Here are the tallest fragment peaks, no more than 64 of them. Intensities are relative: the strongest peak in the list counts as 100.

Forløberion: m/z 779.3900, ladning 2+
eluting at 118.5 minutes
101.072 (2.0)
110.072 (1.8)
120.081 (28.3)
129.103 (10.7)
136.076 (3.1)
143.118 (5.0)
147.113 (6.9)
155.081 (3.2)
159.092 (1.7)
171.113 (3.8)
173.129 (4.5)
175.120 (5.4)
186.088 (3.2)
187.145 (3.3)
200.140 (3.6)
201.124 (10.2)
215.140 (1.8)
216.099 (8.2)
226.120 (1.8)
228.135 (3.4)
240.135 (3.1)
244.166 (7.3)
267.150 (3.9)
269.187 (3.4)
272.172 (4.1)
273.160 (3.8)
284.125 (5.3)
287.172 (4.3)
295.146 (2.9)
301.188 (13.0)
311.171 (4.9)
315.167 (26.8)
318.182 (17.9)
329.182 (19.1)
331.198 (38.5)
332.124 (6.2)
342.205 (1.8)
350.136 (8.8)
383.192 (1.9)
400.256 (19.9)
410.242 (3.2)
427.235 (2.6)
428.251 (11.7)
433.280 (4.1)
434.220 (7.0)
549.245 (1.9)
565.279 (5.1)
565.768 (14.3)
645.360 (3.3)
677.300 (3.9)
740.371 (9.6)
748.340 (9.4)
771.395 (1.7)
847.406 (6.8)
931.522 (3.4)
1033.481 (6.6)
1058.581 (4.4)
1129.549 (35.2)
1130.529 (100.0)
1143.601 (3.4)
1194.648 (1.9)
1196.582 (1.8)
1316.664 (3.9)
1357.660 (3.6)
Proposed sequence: VTGGIPGEVAQDMQR
Posterior probability: 99%
Modifications: none
Calculated mass: 1556.7617 Da
Precursor mass error: +2.4 ppm
Bonds covered: 10 of 14
Source protein: Arf-GAP with SH3 domain, ANK repeat and PH domain-containing protein 3 (ASAP3, Q8TDY4)
Location: 170-184
Protein's organism: Homo sapiens
Measured neutral mass: 1556.765 Da
Order not shown by the fragments: V1-T2, G7-E8, M13-Q14
Peak annotations:
101.072 (2.0) imm Q
110.072 (1.8) n/a
120.081 (28.3) n/a
129.103 (10.7) n/a
136.076 (3.1) n/a
143.118 (5.0) n/a
147.113 (6.9) n/a
155.081 (3.2) n/a
159.092 (1.7) n/a
171.113 (3.8) n/a
173.129 (4.5) a2
175.120 (5.4) y1
186.088 (3.2) n/a
187.145 (3.3) n/a
200.140 (3.6) n/a
201.124 (10.2) b2
215.140 (1.8) n/a
216.099 (8.2) internal TGG
226.120 (1.8) n/a
228.135 (3.4) internal GGI
240.135 (3.1) b3-18
244.166 (7.3) n/a
267.150 (3.9) n/a
269.187 (3.4) n/a
272.172 (4.1) n/a
273.160 (3.8) n/a
284.125 (5.3) internal PGE
287.172 (4.3) a4
295.146 (2.9) n/a
301.188 (13.0) n/a
311.171 (4.9) n/a
315.167 (26.8) b4
318.182 (17.9) n/a
329.182 (19.1) internal TGGI
331.198 (38.5) n/a
332.124 (6.2) n/a
342.205 (1.8) n/a
350.136 (8.8) n/a
383.192 (1.9) internal PGEV
400.256 (19.9) a5
410.242 (3.2) b5-18
427.235 (2.6) n/a
428.251 (11.7) b5
433.280 (4.1) n/a
434.220 (7.0) y3
549.245 (1.9) y4
565.279 (5.1) n/a
565.768 (14.3) y10^2
645.360 (3.3) n/a
677.300 (3.9) y5
740.371 (9.6) n/a
748.340 (9.4) y6
771.395 (1.7) n/a
847.406 (6.8) y7
931.522 (3.4) n/a
1033.481 (6.6) y9
1058.581 (4.4) n/a
1129.549 (35.2) n/a
1130.529 (100.0) y10
1143.601 (3.4) n/a
1194.648 (1.9) n/a
1196.582 (1.8) n/a
1316.664 (3.9) n/a
1357.660 (3.6) y13

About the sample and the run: The sample analysed here came from Homo sapiens. Sample details: material: cell line. The enzyme used for digestion was trypsin. How were the ions fragmented? By HCD.